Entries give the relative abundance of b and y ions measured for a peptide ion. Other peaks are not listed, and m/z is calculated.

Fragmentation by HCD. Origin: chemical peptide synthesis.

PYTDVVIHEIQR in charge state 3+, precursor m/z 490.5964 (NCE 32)
  (175.119,0.11) y_1
  (261.123,0.18) b_2
  (303.178,0.07) y_2
  (341.685,0.43) y_5++
  (362.171,0.04) b_3
  (398.227,0.18) y_6++
  (416.262,0.22) y_3
  (447.761,0.14) y_7++
  (463.243,0.02) b_8++
  (477.198,0.14) b_4
  (497.296,0.19) y_8++
  (527.764,0.02) b_9++
  (545.304,0.55) y_4
  (554.809,0.14) y_9++
  (576.266,0.16) b_5
  (605.333,0.43) y_10++
  (675.335,0.10) b_6
  (682.363,1.00) y_5
  (686.865,0.33) y_11++
  (788.419,0.01) b_7
  (795.447,0.72) y_6
  (894.516,0.44) y_7
  (993.584,0.08) y_8
  (1108.611,0.14) y_9
  (1209.659,0.04) y_10

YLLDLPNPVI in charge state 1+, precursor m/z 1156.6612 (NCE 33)
  (231.170,0.05) y_2
  (277.155,0.34) b_2
  (328.223,1.00) y_3
  (390.239,0.08) b_3
  (442.266,0.09) y_4
  (505.266,0.47) b_4
  (539.319,0.40) y_5
  (618.350,0.08) b_5
  (652.403,0.05) y_6
  (715.403,0.02) b_6
  (829.445,0.02) b_7
  (1025.567,0.01) b_9

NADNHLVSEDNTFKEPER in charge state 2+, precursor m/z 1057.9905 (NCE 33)
  (175.119,0.20) y_1
  (186.087,0.08) b_2
  (301.114,0.05) b_3
  (401.214,0.58) y_3
  (415.157,0.07) b_4
  (530.257,0.17) y_4
  (552.216,0.57) b_5
  (658.352,0.11) y_5
  (665.300,0.52) b_6
  (729.318,0.02) b_13++
  (764.369,0.28) b_7
  (782.386,0.03) y_13++
  (805.420,0.10) y_6
  (850.916,0.18) y_14++
  (851.401,0.07) b_8
  (906.468,0.07) y_7
  (907.937,0.15) y_15++
  (965.451,0.08) y_16++
  (980.443,0.04) b_9
  (1000.969,0.04) y_17++
  (1020.511,0.38) y_8
  (1095.470,0.06) b_10
  (1135.538,0.21) y_9
  (1209.513,0.03) b_11
  (1264.580,0.16) y_10
  (1310.561,0.03) b_12
  (1351.612,1.00) y_11
  (1450.681,0.84) y_12
  (1457.629,0.02) b_13
  (1563.765,0.44) y_13
  (1585.724,0.03) b_14
  (1700.824,0.05) y_14
  (1714.767,0.03) b_15

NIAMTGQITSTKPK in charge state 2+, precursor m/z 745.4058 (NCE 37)
  (147.113,0.19) y_1
  (228.134,1.00) b_2
  (244.166,0.35) y_2
  (299.171,0.74) b_3
  (372.261,0.16) y_3
  (473.308,0.03) y_4
  (560.340,0.13) y_5
  (661.388,0.26) y_6
  (774.472,0.12) y_7
  (902.531,0.04) y_8
  (959.552,0.23) y_9
  (1060.600,0.25) y_10
  (1191.640,0.22) y_11
  (1262.677,0.26) y_12

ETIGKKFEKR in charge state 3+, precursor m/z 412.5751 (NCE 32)
  (175.119,0.42) y_1
  (231.098,0.05) b_2
  (290.166,0.04) y_4++
  (303.214,0.25) y_2
  (354.214,0.23) y_5++
  (418.261,0.14) y_6++
  (432.257,0.32) y_3
  (446.772,1.00) y_7++
  (503.314,0.36) y_8++
  (553.838,0.09) y_9++
  (579.325,0.81) y_4
  (707.420,0.65) y_5
  (835.515,0.03) y_6
  (892.536,0.14) y_7

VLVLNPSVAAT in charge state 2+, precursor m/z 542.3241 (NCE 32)
  (120.066,0.58) y_1
  (191.103,0.28) y_2
  (213.160,1.00) b_2
  (262.140,0.03) y_3
  (312.228,0.34) b_3
  (425.312,0.08) b_4
  (539.355,0.18) b_5
  (545.293,0.12) y_6
  (723.440,0.19) b_7
  (822.508,0.15) b_8
  (893.545,0.08) b_9

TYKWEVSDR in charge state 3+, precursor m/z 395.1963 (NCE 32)
  (175.119,0.64) y_1
  (189.093,0.02) y_3++
  (238.627,0.01) y_4++
  (265.118,0.04) b_2
  (290.146,0.14) y_2
  (290.150,0.14) b_4++
  (354.671,0.01) b_5++
  (377.178,1.00) y_3
  (393.213,0.02) b_3
  (396.188,0.01) y_6++
  (460.235,0.18) y_7++
  (476.246,0.50) y_4
  (541.767,0.02) y_8++
  (579.293,0.11) b_4
  (605.289,0.39) y_5
  (708.335,0.08) b_5
  (791.368,0.77) y_6
  (919.463,0.02) y_7

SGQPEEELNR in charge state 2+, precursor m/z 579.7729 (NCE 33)
  (145.061,0.21) b_2
  (175.119,0.22) y_1
  (273.119,0.16) b_3
  (289.162,0.04) y_2
  (402.246,0.04) y_3
  (443.717,0.42) y_7++
  (531.289,0.11) y_4
  (660.331,0.17) y_5
  (789.374,0.13) y_6
  (886.427,1.00) y_7